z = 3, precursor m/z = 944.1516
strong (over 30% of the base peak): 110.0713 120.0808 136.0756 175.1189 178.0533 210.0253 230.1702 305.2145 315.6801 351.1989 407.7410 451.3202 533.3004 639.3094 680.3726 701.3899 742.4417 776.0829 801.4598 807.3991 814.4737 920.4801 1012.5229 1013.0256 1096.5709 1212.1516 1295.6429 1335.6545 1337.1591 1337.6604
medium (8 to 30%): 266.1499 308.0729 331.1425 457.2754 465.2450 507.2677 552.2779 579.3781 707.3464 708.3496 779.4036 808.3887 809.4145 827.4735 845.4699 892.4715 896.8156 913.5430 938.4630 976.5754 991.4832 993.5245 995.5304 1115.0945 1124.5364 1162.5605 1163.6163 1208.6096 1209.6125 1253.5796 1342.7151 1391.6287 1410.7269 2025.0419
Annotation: 175.12: y1 +R | 680.37: y5 | 809.41: y6 +E | 938.46: y7 +E | 1124.54: y8 +W | 1253.58: y9 +E | 920.48: y12 2+ +PGK(tmtpro) | 1012.52: y14 2+ +PS | 1096.57: y16 2+ +PA | 465.25: b1 +(tmtpro)-C(cam) | 552.28: b2 +S | 639.31: b3 +S | 807.40: b5 +PA | 991.48: b7 +PS | 779.40: a5 | 266.15: int(PAP) | 136.08: Imm-Y | 305.21: cleaved tag | 1013.03: y14 2+ 13C
Hits: {"(tmtpro)-C(cam)SSPAPSPGK(tmtpro)EWEEYTQIR": 0.99}
Modifications: a TMTpro tag on the N-terminus, carbamidomethylation on C1 and a TMTpro tag on K10 | Molecular formula: C112[13C]14H194N28[15N]4O39S | Calculated monoisotopic mass: 2829.4253 Da | Bonds covered: 11 of 18 | Source protein: Actin-histidine N-methyltransferase (Setd3, Q91WC0) | Residues: 36-54 | Organism: Mus musculus | Order taken from the database: P4-A5, P6-S7, P8-K10, Y15-I18

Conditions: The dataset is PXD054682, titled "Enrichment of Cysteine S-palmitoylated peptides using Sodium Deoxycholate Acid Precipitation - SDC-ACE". Species in the dataset: Acyrthosiphon pisum and Mus musculus. Experimental condition: material: tissue membrane protein fraction (pooled TMT mix of six tissues); tmt channels: kidney, heart, brain, liver, brown adipose tissue, white adipose tissue (2 replicates each), tissue mixture; extract: SDC-ACE enriched de-palmitoylated peptides; method: TMTpro labelling, high pH RP fractionation, Orbitrap Exploris 480, HCD; fraction: high pH fraction 04. Protein cleavage by trypsin. Fragmentation method: HCD.